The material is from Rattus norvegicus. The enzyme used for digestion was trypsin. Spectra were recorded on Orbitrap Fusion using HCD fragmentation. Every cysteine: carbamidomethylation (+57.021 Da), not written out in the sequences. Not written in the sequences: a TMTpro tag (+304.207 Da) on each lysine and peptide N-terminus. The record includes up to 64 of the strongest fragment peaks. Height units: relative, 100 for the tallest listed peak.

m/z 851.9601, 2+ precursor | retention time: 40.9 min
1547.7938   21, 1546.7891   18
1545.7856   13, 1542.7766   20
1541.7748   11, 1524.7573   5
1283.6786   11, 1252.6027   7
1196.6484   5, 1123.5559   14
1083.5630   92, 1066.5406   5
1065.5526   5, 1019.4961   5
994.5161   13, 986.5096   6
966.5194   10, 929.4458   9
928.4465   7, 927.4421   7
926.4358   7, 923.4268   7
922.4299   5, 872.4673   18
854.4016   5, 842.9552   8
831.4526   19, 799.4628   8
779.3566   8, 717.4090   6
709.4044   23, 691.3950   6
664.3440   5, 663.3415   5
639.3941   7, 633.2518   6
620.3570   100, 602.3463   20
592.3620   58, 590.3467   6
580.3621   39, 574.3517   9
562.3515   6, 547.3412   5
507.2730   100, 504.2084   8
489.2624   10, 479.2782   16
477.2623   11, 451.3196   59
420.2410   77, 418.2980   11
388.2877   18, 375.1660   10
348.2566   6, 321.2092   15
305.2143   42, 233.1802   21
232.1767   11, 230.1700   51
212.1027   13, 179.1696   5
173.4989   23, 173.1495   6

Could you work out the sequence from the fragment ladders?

From precursor m/z 851.9601 and charge 2+, the neutral mass comes to 1701.906 Da.

From a start of water plus a proton (19.018), the y ions read from the C-terminal end:
y1 451.3196: +432.3018 = K(+304.21)
y2 580.3621: +129.0425 = E
y3 709.4044: +129.0423 = E
y4 872.4673: +163.0629 = Y
y5 986.5096: +114.0423 = N
y6 1083.5630: +97.0534 = P
y7 1196.6484: +113.0854 = L/I
y8 1283.6786: +87.0302 = S
What remains between the final y ion and the whole peptide (MH+)? 419.23 = D with the terminal +304.21

b ions read from the N-terminal end; the starting point is a proton (1.007):
b1 420.2410: +419.2337 = D with the terminal +304.21
b2 507.2730: +87.0320 = S
b3 620.3570: +113.0840 = L/I
b4 717.4090: +97.0520 = P
b5 831.4526: +114.0436 = N
b6 994.5161: +163.0635 = Y
b7 1123.5559: +129.0398 = E
b8 1252.6027: +129.0468 = E
Last b -> MH+ - H2O (whole peptide): 432.30 = K(+304.21)

The peptide comes out as DSLPNYEEK, calculated mass 1701.907 Da. Note that the steps do not separate L from I.

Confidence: 0.99
Peak assignments: [(451.3196, "y1"), (580.3621, "y2"), (709.4044, "y3"), (872.4673, "y4"), (986.5096, "y5"), (1083.5630, "y6"), (1196.6484, "y7"), (1283.6786, "y8"), (420.2410, "b1"), (507.2730, "b2"), (620.3570, "b3"), (717.4090, "b4"), (831.4526, "b5"), (994.5161, "b6"), (1123.5559, "b7"), (1252.6027, "b8"), (562.3515, "y2-H2O"), (691.3950, "y3-H2O"), (1065.5526, "y6-H2O"), (1066.5406, "y6-NH3"), (489.2624, "b2-H2O"), (602.3463, "b3-H2O"), (479.2782, "a2"), (592.3620, "a3"), (966.5194, "a6"), (842.9552, "precursor-H2O++"), (212.1027, "internal PN"), (375.1660, "internal PNY"), (504.2084, "internal PNYE"), (633.2518, "internal PNYEE"), (305.2143, "intact tag")]